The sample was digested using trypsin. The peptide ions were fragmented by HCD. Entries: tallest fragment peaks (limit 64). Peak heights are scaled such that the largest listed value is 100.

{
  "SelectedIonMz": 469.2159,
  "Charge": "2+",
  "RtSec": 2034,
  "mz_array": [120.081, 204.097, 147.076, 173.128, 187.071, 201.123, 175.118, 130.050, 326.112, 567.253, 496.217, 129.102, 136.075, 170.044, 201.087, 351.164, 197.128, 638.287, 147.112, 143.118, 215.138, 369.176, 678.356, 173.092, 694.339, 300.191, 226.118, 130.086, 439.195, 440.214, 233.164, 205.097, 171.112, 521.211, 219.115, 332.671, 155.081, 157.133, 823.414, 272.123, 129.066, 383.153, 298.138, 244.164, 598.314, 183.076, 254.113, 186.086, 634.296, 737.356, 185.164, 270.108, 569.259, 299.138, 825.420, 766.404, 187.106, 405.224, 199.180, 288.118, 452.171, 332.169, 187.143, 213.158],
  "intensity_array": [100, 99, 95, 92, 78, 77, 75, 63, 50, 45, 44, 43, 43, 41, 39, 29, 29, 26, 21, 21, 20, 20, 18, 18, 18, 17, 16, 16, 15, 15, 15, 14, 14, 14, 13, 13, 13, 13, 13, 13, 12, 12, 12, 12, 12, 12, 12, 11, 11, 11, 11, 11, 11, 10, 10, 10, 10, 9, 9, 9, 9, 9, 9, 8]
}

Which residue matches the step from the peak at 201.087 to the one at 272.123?
The interval measures 71.036 and matches alanine (A), residue mass 71.037.

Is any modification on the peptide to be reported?
The answer is no.

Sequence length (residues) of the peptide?
It has 9 residues.

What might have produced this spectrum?
EAAESVFGQ (confidence 0.99)

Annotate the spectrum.
120.081 = immonium F; 129.066 = y1-H2O; 130.050 = y1-NH3; 147.076 = y1; 173.092 = a2; 183.076 = b2-H2O; 186.086 = y2-H2O; 187.071 = y2-NH3; 201.087 = b2; 204.097 = y2; 254.113 = b3-H2O; 270.108 = internal-AES-H2O; 272.123 = b3; 288.118 = internal-AES; 351.164 = y3; 383.153 = b4-H2O; 569.259 = b6-H2O; 737.356 = y7

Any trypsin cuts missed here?
No missed cleavages.

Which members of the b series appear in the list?
b2 and b3.

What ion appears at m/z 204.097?
m/z 204.097 represents y2, namely the last 2 residues (GQ), charge 1+.